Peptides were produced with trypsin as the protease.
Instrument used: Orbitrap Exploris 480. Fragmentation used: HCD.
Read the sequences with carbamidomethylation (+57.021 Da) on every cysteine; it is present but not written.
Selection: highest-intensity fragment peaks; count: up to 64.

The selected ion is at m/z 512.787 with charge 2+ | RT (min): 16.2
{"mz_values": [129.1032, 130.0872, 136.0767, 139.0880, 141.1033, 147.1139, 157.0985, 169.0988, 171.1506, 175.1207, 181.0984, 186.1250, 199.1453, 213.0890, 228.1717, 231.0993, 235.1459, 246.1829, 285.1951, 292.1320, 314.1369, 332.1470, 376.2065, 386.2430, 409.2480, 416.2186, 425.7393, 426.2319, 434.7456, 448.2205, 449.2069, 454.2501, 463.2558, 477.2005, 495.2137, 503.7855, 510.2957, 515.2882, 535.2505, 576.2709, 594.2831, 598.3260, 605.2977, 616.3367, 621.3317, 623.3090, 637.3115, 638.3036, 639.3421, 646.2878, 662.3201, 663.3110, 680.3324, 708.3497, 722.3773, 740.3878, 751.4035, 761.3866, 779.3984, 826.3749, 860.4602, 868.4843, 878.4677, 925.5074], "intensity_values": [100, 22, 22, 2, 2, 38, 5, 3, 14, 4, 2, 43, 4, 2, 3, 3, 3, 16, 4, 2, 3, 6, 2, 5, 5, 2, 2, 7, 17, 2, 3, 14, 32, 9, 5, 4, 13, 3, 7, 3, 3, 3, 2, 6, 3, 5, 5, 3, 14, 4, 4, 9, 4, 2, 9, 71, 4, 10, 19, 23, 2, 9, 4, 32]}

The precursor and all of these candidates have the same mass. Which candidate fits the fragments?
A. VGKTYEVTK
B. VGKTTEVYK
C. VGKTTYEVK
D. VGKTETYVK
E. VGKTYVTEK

Candidate D, VGKTETYVK. Matches (b and y ions) = 11 for A, 13 for B, 13 for C, 17 for D and 11 for E.

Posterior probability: 99%
Peaks accounted for: a2 129.1032, y1-NH3 130.0872, immonium Y 136.0767, b2-H2O 139.0880, y1 147.1139, b2 157.0985, GK internal 186.1250, TE-H2O internal 213.0890, y2-H2O 228.1717, TE internal 231.0993, y2 246.1829, b3 285.1951, TET-H2O internal 314.1369, TET internal 332.1470, b4 386.2430, y3 409.2480, GKTE internal 416.2186, y7-H2O 2+ 425.7393, y7-NH3 2+ 426.2319, y7 2+ 434.7456, y8-H2O 2+ 454.2501, y8 2+ 463.2558, TETY internal 495.2137, precursor-H2O 2+ 503.7855, y4 510.2957, b5 515.2882, b6-H2O 598.3260, b6 616.3367, y5-H2O 621.3317, y5 639.3421, y6-H2O 722.3773, y6 740.3878, a7 751.4035, b7-H2O 761.3866, b7 779.3984, b8-H2O 860.4602, y7 868.4843, b8 878.4677, y8 925.5074